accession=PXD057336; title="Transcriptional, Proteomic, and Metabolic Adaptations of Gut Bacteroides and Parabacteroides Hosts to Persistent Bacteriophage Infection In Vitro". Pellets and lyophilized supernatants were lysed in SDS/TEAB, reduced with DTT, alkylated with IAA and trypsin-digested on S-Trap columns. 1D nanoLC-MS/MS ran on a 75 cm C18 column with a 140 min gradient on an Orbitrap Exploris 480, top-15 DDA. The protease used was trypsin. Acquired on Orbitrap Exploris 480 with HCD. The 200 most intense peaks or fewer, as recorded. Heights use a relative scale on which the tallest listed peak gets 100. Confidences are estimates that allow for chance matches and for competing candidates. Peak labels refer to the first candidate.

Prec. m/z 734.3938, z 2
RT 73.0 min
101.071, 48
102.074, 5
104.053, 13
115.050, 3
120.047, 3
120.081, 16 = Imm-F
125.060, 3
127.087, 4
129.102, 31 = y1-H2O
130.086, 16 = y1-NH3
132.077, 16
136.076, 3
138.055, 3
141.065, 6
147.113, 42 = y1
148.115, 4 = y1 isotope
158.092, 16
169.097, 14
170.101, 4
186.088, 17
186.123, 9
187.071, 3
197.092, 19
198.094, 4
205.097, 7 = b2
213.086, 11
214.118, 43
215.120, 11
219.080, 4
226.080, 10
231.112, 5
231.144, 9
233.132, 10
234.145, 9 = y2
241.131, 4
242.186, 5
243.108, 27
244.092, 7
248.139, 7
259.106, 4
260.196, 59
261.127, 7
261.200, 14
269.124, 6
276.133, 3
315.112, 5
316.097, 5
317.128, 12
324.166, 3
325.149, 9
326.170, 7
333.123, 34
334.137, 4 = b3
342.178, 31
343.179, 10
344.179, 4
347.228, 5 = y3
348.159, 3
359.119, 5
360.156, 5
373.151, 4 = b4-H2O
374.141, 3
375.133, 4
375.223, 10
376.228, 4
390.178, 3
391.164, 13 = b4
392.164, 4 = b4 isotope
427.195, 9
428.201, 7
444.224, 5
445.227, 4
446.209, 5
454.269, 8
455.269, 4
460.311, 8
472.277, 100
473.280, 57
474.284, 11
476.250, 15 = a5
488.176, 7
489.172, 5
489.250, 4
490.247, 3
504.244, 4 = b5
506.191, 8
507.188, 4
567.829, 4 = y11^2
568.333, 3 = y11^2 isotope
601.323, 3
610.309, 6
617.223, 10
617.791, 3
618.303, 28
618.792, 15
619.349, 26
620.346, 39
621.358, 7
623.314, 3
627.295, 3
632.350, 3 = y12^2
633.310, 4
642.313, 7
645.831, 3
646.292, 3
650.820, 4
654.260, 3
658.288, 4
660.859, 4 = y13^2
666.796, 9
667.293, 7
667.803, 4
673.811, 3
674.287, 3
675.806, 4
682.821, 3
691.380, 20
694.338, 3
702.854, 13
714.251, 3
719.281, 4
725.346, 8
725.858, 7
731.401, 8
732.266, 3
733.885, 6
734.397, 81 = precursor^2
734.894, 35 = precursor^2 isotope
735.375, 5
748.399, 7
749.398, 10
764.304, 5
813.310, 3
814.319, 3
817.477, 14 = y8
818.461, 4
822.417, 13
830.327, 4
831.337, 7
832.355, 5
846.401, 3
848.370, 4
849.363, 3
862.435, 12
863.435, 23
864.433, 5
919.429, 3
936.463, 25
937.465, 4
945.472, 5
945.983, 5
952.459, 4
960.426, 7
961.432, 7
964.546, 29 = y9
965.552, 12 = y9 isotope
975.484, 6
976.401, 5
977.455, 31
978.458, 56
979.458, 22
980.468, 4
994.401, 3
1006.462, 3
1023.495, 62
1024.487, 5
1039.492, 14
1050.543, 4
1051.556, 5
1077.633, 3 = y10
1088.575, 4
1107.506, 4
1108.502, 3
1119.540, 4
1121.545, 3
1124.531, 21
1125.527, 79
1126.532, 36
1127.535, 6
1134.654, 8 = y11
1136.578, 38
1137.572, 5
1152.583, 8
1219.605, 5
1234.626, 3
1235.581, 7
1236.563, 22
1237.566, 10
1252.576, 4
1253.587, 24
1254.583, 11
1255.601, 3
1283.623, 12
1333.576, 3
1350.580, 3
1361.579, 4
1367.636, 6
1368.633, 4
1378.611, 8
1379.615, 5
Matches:
1. FGEGIFGADKVLSK (0.90)
PTMs: none; Molecular formula: C68H106N16O20; Monoisotopic mass: 1466.7769 Da; Explained intensity: 16%; Observed mass: 1466.773 Da; Residues the ladder does not order: G7-V11
Likely also present: NAM[+15.9949]LSNMAC[+57.0215]SLIK (2+, m/z 734.85): b2 186.088, y2 260.196, b3 333.123, b4 446.209, y4 460.311, y5 620.346, y6 691.380, y7 822.417, b8 849.363, y8 936.463, y9 1023.495, y10 1136.578, y11 1283.623